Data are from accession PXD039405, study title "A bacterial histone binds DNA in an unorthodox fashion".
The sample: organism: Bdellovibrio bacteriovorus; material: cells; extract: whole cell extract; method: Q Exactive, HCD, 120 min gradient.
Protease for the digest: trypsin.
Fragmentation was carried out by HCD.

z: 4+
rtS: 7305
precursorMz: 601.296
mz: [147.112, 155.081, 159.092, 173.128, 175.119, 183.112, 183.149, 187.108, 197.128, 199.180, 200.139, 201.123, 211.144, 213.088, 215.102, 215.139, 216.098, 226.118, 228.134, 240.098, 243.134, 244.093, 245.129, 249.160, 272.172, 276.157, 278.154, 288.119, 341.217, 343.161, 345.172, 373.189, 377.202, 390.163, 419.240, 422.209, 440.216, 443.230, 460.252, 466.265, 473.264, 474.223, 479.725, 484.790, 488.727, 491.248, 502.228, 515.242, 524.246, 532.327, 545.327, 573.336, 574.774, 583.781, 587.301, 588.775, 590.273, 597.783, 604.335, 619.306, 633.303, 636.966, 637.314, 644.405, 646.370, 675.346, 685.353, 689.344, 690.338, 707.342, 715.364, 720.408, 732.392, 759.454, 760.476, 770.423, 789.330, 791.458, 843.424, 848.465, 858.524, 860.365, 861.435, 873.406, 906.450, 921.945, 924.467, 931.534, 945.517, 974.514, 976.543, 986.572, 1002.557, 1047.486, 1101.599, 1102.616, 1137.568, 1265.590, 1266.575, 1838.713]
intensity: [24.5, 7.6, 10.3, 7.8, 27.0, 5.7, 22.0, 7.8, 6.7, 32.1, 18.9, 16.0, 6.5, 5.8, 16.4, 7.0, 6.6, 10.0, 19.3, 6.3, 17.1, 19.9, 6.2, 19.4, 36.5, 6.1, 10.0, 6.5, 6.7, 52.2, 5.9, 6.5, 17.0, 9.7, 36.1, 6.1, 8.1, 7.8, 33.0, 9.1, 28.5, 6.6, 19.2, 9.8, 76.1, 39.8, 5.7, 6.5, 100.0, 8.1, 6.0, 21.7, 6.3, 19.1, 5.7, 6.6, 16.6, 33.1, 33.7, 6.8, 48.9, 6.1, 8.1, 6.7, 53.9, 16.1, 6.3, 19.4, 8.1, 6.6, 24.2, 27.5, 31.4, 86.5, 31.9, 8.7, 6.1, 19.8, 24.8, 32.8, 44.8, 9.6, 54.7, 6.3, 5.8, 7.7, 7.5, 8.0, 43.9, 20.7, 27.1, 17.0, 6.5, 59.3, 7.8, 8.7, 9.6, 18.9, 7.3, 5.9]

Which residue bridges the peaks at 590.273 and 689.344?
Measured gap 99.071 versus residue mass 99.068: a match to valine (V).

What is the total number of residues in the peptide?
The peptide is 21 residues long.

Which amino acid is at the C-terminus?
Lysine (K)

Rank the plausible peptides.
TVHHDVATDAFAYLEQLNTEK
Match probability: 0.99

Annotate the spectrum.
mz,ion
147.112,y1 +K
276.157,y2 +E
377.202,y3 +T
491.248,y4 +N
604.335,y5 +L
732.392,y6 +Q
974.514,y8 +LE
1137.568,y9 +Y
201.123,b2 +TV
590.273,b5 +HHD
689.344,b6 +V
345.172,b6(2+)
861.435,b8 +AT
488.727,b9(2+) +D
1047.486,b10 +A
524.246,b10(2+)
597.783,b11(2+) +F
1265.590,b12 +A
633.303,b12(2+)
474.223,y4-NH3
587.301,y5-NH3
715.364,y6-NH3
183.112,b2-H2O
843.424,b8-H2O
422.209,b8-H2O(2+)
479.725,b9-H2O(2+)
515.242,b10-H2O(2+)
588.775,b11-H2O(2+)
173.128,a2
288.119,internal ATD
Probably mixed in: VDQVLNLFPR, 2+, precursor 600.84. Ions: y1 175.119, b2 215.102, y2 272.172, b3 343.161, y3 419.240, y4 532.327, y5 646.370, y6 759.454, y7 858.524, y8 986.572, y9 1101.599